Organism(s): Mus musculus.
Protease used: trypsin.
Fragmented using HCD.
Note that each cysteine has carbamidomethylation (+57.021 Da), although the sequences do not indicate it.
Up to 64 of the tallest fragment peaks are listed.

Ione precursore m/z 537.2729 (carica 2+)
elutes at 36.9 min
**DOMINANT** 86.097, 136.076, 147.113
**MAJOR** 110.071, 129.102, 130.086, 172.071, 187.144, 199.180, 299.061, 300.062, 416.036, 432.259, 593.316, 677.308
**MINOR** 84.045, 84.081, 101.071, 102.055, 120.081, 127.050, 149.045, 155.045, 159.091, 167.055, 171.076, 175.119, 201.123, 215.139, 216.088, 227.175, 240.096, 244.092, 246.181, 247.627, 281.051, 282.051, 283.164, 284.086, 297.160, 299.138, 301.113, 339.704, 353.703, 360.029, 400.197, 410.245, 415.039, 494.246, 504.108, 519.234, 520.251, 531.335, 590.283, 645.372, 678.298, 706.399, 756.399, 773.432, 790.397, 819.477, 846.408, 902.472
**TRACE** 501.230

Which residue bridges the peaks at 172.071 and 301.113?
Subtraction gives 129.042, which matches the residue mass of glutamate (E) (129.043).

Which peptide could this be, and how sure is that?
GNEQNVWVK
Match probability: 0.99

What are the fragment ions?
* 84.045 = Imm-E-H2O
* 84.081 = Imm-K-NH3
* 101.071 = Imm-Q
* 102.055 = Imm-E
* 129.102 = y1-H2O
* 130.086 = y1-NH3
* 147.113 = y1
* 155.045 = b2-NH3
* 159.091 = Imm-W
* 172.071 = b2
* 246.181 = y2
* 284.086 = b3-NH3
* 301.113 = b3
* 400.197 = internal NVW
* 432.259 = y3
* 645.372 = y5
* 756.399 = y6-NH3
* 773.432 = y6
* 902.472 = y7

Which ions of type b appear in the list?
b2 and b3.

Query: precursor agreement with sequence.
The deviation from the calculated m/z of 537.2724 is +1.0 ppm.